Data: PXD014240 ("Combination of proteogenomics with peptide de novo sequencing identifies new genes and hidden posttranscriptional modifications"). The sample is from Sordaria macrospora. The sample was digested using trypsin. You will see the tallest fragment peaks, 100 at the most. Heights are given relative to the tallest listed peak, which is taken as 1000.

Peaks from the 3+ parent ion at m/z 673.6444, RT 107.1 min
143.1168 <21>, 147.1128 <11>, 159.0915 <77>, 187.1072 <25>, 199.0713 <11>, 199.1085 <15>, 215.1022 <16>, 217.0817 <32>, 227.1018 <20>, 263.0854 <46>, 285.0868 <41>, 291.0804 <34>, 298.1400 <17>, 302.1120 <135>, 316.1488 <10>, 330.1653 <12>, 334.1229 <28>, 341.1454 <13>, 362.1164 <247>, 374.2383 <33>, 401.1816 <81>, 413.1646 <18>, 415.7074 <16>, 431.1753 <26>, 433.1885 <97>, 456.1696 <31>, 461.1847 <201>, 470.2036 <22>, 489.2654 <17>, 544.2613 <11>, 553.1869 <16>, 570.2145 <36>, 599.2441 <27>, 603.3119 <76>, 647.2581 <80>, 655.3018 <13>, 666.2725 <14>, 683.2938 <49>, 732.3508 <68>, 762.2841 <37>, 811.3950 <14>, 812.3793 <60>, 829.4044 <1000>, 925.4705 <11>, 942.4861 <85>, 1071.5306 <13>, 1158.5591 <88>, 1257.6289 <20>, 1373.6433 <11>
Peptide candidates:
* C[Pyro-carbamidomethyl]FAVWDVSEIPENDNLK (moderate)
Peak labels:
829.40 y7
362.12 b3
461.18 b4
302.11 internal WD
433.19 a4
1158.56 y10
942.49 y8
401.18 internal VWD
647.26 b5
159.09 imm W
603.31 y5
732.35 y6
812.38 y7-NH3
683.29 internal PENDNL
263.09 a2
762.28 b6
570.21 internal PENDN
291.08 b2
374.24 y3
217.08 internal SE
456.17 internal PEND
334.12 a3
431.18 internal DVSE
187.11 internal VS
1257.63 y11
227.10 internal PE
298.14 internal VSE-H2O
489.27 y4
215.10 internal DV
199.11 internal PE-CO
811.40 y7-H2O
1071.53 y9
341.15 internal PEN
330.17 internal SEI
147.11 y1
199.07 internal SE-H2O
316.15 internal VSE